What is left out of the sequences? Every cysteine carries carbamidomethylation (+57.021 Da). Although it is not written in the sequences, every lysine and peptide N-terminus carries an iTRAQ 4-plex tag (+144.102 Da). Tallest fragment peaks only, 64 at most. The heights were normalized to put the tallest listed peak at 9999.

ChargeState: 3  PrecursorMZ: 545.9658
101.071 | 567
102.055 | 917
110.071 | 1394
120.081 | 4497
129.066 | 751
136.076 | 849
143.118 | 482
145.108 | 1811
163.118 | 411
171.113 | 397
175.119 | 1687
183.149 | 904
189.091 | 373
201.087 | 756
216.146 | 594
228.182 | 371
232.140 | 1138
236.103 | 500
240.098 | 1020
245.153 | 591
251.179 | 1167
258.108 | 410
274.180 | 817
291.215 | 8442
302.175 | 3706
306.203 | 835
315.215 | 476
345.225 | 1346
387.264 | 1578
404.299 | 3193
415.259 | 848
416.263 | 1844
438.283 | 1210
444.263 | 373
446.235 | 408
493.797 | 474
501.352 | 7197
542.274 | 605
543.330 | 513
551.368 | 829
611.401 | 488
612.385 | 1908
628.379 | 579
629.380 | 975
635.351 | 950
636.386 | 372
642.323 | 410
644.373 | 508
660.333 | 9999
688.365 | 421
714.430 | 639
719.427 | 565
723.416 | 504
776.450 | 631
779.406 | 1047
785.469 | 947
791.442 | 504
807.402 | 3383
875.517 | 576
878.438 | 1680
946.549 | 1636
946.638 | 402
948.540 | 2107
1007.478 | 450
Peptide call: SLAEDFAEQPIK (99%)
PTMs: only the fixed ones
Chemical formula: C68[13C]6H118N16[15N]2O23
Precursor mass error: -0.2 ppm
Matched intensity: 61%
Backbone bonds with an ion: 10 of 11
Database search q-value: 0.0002
Source protein: Hypoxia up-regulated protein 1 (Hyou1, Q9JKR6)
Residues: 159-170
Organism: Mus musculus
Observed mass: 1634.876 Da
Order not shown by the fragments: E4-D5
Fragment ions: 660.333 (b5), 291.215 (y1), 501.352 (y3), 120.081 (Imm-F), 807.402 (b6), 404.299 (y2), 612.385 (y4-NH3), 416.263 (b3), 145.108 (whole tag), 878.438 (b7), 345.225 (b2), 251.179 (y3^2), 232.140 (b1), 779.406 (a6), 240.098 (int(EQ-H2O)), 102.055 (Imm-E), 201.087 (int(AE)), 101.071 (Imm-Q), 611.401 (y4-H2O), 1007.478 (b8), 258.108 (int(EQ)), 642.323 (b5-H2O)

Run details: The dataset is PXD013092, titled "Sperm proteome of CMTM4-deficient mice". The sample was sourced from Mus musculus. Sample details: material: sperm; itraq mix: Cmtm4 knockout and wild type. Cleaved with trypsin. MS used: Q Exactive.